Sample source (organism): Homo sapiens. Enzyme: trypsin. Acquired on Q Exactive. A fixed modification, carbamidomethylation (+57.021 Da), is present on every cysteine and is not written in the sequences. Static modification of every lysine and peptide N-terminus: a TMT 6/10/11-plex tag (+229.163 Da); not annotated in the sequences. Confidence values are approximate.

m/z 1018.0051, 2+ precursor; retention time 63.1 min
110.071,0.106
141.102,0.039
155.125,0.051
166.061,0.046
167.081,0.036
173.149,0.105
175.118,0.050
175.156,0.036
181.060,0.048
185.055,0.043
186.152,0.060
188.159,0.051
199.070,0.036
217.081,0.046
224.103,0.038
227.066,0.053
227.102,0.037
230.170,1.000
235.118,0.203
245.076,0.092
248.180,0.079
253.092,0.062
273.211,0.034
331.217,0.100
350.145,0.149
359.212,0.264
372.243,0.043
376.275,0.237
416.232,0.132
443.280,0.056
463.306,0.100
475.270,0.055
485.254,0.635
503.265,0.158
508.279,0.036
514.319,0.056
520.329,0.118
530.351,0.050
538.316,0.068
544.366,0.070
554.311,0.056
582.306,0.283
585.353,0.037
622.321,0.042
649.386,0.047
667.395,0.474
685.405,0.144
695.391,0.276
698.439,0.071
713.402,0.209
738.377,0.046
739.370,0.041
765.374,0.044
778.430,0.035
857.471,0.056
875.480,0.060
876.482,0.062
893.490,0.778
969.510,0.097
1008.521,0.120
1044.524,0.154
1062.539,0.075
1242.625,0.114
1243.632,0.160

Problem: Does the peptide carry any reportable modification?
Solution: Yes. Present: phosphorylation on S3.

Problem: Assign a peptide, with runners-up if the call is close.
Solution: {"EGS[Phospho]PIPHDPEFGSK": "99%"}

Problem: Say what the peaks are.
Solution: 110.071 [immonium H], 227.102 [int PE], 230.170 [tag ion], 235.118 [int PH], 253.092 [int HD], 331.217 [a1], 350.145 [int PHD], 359.212 [b1], 376.275 [y1], 416.232 [b2], 463.306 [y2], 485.254 [b3-H3PO4], 520.329 [y3], 582.306 [b4-H3PO4], 649.386 [y4-H2O], 667.395 [y4], 695.391 [b5-H3PO4], 778.430 [y5-H2O], 875.480 [y6-H2O], 876.482 [y6-H2O isotope], 893.490 [y6], 1008.521 [y7], 1044.524 [b8-H3PO4], 1242.625 [y9], 1243.632 [y9 isotope]